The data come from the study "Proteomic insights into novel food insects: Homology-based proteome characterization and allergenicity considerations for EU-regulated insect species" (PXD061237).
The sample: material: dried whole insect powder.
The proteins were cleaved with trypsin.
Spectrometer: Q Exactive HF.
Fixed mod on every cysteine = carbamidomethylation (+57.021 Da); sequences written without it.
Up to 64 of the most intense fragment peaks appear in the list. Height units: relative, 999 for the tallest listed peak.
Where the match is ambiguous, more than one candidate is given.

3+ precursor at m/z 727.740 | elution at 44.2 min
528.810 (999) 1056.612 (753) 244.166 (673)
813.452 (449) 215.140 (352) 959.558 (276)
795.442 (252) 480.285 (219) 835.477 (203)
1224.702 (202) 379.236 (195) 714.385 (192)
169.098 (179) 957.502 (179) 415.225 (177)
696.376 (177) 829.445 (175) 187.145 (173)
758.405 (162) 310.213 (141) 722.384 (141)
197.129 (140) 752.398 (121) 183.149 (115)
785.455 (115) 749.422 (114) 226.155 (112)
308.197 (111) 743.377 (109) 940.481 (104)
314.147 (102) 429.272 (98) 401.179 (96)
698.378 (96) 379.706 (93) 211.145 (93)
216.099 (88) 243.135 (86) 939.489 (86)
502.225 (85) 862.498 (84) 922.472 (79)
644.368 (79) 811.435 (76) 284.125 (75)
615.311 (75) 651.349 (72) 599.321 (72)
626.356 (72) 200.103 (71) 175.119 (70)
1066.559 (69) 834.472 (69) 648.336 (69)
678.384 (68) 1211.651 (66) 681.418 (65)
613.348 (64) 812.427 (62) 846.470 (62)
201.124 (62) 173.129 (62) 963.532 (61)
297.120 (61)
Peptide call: LTLTSQNAQPAPPLASFTVPK - 0.99
Modified residues: none
Chemical formula: C99H161N25O30
Bonds covered: 12 of 20
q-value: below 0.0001
Source protein: Apolipophorins (Q9U943)
Order taken from the database: L1-T2, L3-T4, S5-Q6, P10-A11, S16-V19, P20-K21
Peak labels: {"y10^2": 528.81, "y10": 1056.61, "y2": 244.17, "b2": 215.14, "y9": 959.56, "y9^2": 480.29, "y12": 1224.70, "internal APPL": 379.24, "internal PA": 169.10, "b9": 957.50, "b8": 829.45, "a2": 187.15, "b7": 758.41, "b3-H2O": 310.21, "b2-H2O": 197.13, "internal PL-CO": 183.15, "y7": 749.42, "y2-H2O": 226.16, "internal PPL": 308.20, "b9-NH3": 940.48, "internal QNA": 314.15, "b4": 429.27, "internal SQNA": 401.18, "internal PL": 211.15, "internal SQ": 216.10, "b9-H2O": 939.49, "y8": 862.50, "b6": 644.37, "b8-H2O": 811.44, "b6-H2O": 626.36, "internal AQ": 200.10, "y6": 678.38, "internal TV": 201.12, "internal TV-CO": 173.13}